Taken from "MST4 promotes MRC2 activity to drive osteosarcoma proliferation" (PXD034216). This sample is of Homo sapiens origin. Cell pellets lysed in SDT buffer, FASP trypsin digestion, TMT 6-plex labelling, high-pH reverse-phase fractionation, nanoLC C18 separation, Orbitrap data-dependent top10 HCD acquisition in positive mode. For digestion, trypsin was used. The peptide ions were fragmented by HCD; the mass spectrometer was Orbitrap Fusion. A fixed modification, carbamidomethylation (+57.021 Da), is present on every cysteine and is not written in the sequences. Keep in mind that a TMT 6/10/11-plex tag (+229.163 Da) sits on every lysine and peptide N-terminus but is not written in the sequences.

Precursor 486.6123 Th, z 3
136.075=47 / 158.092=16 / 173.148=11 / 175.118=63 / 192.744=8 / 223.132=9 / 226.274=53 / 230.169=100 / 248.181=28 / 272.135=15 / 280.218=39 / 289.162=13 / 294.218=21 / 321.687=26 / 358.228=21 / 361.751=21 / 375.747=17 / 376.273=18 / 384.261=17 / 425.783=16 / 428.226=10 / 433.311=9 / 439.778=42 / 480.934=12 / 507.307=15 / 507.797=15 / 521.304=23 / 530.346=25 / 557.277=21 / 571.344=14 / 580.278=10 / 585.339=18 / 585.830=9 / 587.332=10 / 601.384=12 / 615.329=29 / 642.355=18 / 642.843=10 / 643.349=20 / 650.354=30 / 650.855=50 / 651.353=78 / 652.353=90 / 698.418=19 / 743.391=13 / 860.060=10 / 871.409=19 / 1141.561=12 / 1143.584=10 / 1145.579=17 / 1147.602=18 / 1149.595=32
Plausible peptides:
#1 KYQYQNR (99%)
Mass error: -2.9 ppm
Cleavages seen: 6 of 6
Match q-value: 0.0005
Fragment assignments: 230.17: intact tag, 175.12: y1, 136.08: Y immonium, 439.78: b3^2+, 521.30: b4^2+, 294.22: b1^2+, 871.41: y6, 642.36: b6^2+, 585.34: b5^2+, 375.75: b2^2+, 158.09: y1-17, 272.14: y2-17, 289.16: y2, 480.93: precursor-17^3+, 580.28: y4